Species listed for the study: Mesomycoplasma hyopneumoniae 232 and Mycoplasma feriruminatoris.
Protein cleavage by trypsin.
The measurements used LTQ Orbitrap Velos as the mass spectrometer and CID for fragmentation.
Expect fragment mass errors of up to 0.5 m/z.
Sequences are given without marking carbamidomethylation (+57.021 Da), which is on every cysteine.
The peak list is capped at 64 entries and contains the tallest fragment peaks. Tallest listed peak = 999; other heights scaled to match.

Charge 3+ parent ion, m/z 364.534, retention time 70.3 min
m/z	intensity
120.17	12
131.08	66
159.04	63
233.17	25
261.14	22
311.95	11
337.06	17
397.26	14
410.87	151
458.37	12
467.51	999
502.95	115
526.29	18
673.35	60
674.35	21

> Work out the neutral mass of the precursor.
M = (m/z − 1.00728) × 3 = 1090.580 Da.

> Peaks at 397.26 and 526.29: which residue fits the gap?
The observed gap, 129.03, agrees with the residue mass of glutamate (E), 129.04.

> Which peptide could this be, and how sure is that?
* SALFFEIHK	confident, 99%

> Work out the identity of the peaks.
131.08: a2, 159.04: b2, 397.26: y3, 410.87: y6 2+, 467.51: y7 2+, 502.95: y8 2+, 526.29: y4, 673.35: y5, 674.35: y5 iso1

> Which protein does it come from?
Asparagine--tRNA ligase (asnS, Q600N9, Mesomycoplasma hyopneumoniae), residues 139 to 147.

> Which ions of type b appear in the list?
b2.

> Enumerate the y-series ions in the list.
y3, y4, y5, y6, y7 and y8.